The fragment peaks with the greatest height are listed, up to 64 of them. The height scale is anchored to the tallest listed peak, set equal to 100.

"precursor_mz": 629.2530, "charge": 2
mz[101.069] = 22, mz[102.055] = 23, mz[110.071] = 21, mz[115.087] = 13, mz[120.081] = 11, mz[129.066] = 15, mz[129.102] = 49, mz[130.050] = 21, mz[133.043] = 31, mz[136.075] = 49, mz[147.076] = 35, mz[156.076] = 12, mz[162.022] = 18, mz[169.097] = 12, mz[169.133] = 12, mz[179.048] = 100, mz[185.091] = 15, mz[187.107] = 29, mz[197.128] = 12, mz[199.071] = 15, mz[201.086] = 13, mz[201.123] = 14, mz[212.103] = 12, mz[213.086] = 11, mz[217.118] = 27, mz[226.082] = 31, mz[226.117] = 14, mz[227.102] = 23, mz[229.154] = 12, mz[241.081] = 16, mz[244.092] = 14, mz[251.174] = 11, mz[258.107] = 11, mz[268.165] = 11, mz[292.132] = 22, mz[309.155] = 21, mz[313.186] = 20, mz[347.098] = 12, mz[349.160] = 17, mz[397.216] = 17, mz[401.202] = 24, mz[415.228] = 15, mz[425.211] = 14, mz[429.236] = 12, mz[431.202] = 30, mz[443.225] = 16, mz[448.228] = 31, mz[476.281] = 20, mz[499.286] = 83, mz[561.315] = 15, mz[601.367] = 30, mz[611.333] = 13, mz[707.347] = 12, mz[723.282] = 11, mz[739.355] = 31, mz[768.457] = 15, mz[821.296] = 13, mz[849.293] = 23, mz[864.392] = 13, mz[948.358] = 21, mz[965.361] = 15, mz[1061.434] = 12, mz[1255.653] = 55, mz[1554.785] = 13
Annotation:
y1	179.048
y2	292.132
y6	739.355
b2	244.092
b2-H2O	226.082
b7-H2O	849.293
b8-H2O	948.358
b9-H2O	1061.434
a1	102.055
internal PNH	349.160
internal PNHV	448.228
internal PNHVI	561.315
H immonium	110.071
C(cam) immonium	133.043
Candidates, best first:
1) ENC[Carbamidomethyl]DPNHVIC[Carbamidomethyl] | 90%
Modified residues: carbamidomethylation on C3 and carbamidomethylation on C10
Formula: C49H76N16O19S2
Calculated monoisotopic mass: 1256.4914 Da
Precursor error: +0.0 ppm
Intensity explained: 28%
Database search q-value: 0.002
Species: Mus musculus

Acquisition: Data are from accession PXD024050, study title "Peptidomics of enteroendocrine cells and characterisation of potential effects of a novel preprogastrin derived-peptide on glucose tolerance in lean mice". Sample organism: Mus musculus. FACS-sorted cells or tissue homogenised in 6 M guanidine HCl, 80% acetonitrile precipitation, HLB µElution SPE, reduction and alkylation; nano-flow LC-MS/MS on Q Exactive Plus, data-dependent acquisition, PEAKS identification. The workflow contained no protease digestion step.